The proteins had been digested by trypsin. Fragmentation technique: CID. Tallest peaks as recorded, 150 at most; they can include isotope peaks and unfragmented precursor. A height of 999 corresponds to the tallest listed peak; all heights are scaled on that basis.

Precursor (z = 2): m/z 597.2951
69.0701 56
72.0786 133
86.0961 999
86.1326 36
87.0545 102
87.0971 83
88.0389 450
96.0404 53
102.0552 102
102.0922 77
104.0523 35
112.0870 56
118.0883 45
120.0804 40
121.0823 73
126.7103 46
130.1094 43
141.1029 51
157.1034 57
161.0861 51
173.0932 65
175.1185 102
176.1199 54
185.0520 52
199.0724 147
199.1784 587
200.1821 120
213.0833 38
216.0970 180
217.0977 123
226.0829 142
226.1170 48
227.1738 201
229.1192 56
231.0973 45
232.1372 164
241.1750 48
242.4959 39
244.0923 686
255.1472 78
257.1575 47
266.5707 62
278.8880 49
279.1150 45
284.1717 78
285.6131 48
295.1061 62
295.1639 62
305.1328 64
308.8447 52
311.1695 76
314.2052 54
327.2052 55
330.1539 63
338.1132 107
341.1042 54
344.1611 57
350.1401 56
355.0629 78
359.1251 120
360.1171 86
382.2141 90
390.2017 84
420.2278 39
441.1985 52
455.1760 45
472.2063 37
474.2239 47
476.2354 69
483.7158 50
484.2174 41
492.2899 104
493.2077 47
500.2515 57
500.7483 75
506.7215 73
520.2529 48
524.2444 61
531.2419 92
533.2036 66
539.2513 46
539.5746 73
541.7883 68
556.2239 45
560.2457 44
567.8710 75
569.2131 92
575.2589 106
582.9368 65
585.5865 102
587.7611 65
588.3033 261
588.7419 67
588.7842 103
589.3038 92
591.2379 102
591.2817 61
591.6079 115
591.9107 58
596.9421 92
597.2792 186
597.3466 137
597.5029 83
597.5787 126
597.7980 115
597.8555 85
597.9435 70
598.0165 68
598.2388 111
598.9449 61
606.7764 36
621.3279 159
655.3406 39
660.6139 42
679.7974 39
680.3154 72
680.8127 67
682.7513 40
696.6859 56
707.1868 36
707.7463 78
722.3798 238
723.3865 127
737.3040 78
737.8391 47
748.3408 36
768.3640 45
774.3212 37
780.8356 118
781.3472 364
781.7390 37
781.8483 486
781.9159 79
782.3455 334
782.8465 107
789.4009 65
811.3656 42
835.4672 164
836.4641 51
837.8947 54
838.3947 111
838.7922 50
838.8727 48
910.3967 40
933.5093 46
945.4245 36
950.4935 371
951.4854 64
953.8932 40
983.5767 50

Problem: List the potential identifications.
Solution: NEDLTEFLGR
Estimated probability: 99%
Next best: none found

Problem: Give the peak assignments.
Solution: {"86.0961": "L/I immonium", "244.0923": "b2", "88.0389": "D immonium", "950.4935": "y8", "722.3798": "y6", "216.0970": "a2", "835.4672": "y7", "232.1372": "y2", "621.3279": "y5", "226.0829": "b2-H2O", "723.3865": "y6 M+1", "359.1251": "b3", "492.2899": "y4", "588.7842": "precursor-NH3++", "102.0552": "E immonium", "175.1185": "y1", "87.0545": "a1", "390.2017": "int. EFL", "311.1695": "y5++", "112.0870": "R-NH3 immonium", "341.1042": "b3-H2O", "836.4641": "y7 M+1", "556.2239": "b5-NH3", "455.1760": "b4-NH3", "120.0804": "F immonium", "472.2063": "b4", "945.4245": "b8-NH3"}

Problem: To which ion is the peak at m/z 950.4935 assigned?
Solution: That's y8 at m/z 950.4935, in other words the last 8 residues (DLTEFLGR), charge 1+.

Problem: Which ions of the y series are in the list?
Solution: y1, y2, y4, y5, y6, y7 and y8.

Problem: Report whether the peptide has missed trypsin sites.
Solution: There are none.

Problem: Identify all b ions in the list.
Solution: b2, b3 and b4.